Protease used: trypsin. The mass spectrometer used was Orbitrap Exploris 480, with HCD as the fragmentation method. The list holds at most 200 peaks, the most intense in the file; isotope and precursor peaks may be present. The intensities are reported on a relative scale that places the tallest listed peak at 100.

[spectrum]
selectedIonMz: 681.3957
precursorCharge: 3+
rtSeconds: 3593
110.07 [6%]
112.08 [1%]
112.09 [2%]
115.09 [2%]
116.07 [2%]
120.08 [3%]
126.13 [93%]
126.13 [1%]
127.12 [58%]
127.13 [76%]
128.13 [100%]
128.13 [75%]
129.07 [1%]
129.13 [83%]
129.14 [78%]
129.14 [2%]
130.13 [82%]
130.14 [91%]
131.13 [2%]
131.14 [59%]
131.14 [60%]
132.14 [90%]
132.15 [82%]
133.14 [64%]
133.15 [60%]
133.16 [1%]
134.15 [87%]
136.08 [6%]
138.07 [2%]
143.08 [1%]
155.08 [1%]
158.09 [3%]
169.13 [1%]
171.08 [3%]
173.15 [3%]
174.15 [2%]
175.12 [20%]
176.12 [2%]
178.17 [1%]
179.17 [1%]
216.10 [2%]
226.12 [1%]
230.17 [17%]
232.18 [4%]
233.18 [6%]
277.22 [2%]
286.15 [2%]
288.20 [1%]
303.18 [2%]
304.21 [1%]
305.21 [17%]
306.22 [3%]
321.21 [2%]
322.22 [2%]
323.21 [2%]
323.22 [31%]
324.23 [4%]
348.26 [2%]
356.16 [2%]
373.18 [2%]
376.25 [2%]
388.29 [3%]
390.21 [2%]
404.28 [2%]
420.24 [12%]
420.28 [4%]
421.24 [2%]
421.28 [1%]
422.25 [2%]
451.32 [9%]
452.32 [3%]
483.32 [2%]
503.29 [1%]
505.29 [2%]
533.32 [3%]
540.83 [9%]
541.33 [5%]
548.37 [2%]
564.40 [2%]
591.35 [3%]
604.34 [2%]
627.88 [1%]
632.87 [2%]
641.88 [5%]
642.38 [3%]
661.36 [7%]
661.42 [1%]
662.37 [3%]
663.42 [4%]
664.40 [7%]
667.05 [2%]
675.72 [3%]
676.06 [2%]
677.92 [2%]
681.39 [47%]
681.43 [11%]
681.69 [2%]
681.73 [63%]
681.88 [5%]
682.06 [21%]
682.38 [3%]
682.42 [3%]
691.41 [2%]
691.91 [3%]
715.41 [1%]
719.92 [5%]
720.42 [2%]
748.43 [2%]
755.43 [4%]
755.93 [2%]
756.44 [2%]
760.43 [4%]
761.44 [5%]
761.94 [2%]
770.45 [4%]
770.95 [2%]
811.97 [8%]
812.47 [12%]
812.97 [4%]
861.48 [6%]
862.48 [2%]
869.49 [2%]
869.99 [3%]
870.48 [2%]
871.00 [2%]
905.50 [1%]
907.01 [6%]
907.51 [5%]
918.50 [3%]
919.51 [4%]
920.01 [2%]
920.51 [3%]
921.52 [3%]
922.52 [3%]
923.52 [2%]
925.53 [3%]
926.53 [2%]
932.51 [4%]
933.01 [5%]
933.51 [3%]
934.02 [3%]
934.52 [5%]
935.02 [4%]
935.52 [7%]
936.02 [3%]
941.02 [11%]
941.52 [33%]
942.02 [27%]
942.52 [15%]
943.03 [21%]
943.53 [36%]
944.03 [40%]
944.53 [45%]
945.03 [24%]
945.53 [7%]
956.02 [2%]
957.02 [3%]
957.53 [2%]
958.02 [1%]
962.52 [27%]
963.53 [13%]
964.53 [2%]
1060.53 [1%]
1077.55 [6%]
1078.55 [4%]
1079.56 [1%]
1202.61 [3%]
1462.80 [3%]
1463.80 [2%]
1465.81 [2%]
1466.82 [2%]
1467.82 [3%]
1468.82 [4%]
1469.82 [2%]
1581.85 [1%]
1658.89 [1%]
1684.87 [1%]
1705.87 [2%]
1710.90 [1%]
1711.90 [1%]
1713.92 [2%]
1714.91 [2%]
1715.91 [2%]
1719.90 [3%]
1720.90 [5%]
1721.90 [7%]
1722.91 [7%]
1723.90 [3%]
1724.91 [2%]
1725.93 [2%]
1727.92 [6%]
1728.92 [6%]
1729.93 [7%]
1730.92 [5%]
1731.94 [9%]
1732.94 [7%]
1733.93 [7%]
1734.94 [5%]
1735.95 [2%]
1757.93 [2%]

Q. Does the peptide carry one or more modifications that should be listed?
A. Yes, the following: a TMTpro tag on the N-terminus and a TMTpro tag on K3.

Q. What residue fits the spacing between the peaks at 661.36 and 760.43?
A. The two peaks differ by 99.07; this matches valine (V), residue mass 99.07.

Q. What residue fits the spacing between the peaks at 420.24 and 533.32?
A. For a gap of 113.08, the match is leucine or isoleucine (L/I), with residue mass 113.08.

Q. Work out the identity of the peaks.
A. 175.12: y1 +R | 303.18: y2 +Q | 390.21: y3 +S | 503.29: y4 +L | 604.34: y5 +T | 661.36: y6 +G | 760.43: y7 +V | 861.48: y8 +T | 962.52: y9 +T | 1077.55: y10 +D | 755.43: y11^2 +K(+304.21) | 811.97: y12^2 +I | 420.24: b1 +(+304.21)-D | 533.32: b2 +I | 483.32: b3^2 +K(+304.21) | 540.83: b4^2 +D | 591.35: b5^2 +T | 641.88: b6^2 +T | 691.41: b7^2 +V | 719.92: b8^2 +G | 770.45: b9^2 +T | 934.52: b12^2 +LSQ | 158.09: y1-NH3 | 286.15: y2-NH3 | 373.18: y3-NH3 | 1060.53: y10-NH3 | 632.87: b6-H2O^2 | 761.44: b9-H2O^2 | 925.53: b12-H2O^2 | 675.72: parent-NH3^3 | 681.39: parent^3 | 661.42: int(IK(+304.21)D) | 112.09: R-NH3 immonium | 305.21: whole tag | 126.13: reporter ion | 126.13: reporter ion | 127.12: reporter ion | 127.13: reporter ion | 128.13: reporter ion | 128.13: reporter ion | 129.13: reporter ion | 129.14: reporter ion | 129.14: reporter ion | 130.13: reporter ion | 130.14: reporter ion | 131.13: reporter ion | 131.14: reporter ion | 131.14: reporter ion | 132.14: reporter ion | 132.15: reporter ion | 133.14: reporter ion | 133.15: reporter ion | 133.16: reporter ion | 134.15: reporter ion | 176.12: y1+i | 306.22: whole tag+i | 421.24: b1+i | 541.33: b4^2+i | 642.38: b6^2+i | 662.37: y6+i | 676.06: parent-NH3^3+i | 681.73: parent^3+i | 682.06: parent^3+2i | 691.91: b7^2+i | 720.42: b8^2+i | 755.93: y11^2+i | 761.94: b9-H2O^2+i | 770.95: b9^2+i | 812.47: y12^2+i | 812.97: y12^2+2i | 862.48: y8+i | 935.02: b12^2+i | 935.52: b12^2+2i | 936.02: b12^2+3i | 963.53: y9+i | 964.53: y9+2i | 1078.55: y10+i | 1079.56: y10+2i

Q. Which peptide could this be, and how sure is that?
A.
1. (+304.21)-DIK(+304.21)DTTVGTLSQR [secure, 99%]

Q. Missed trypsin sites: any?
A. 1 found, after K3.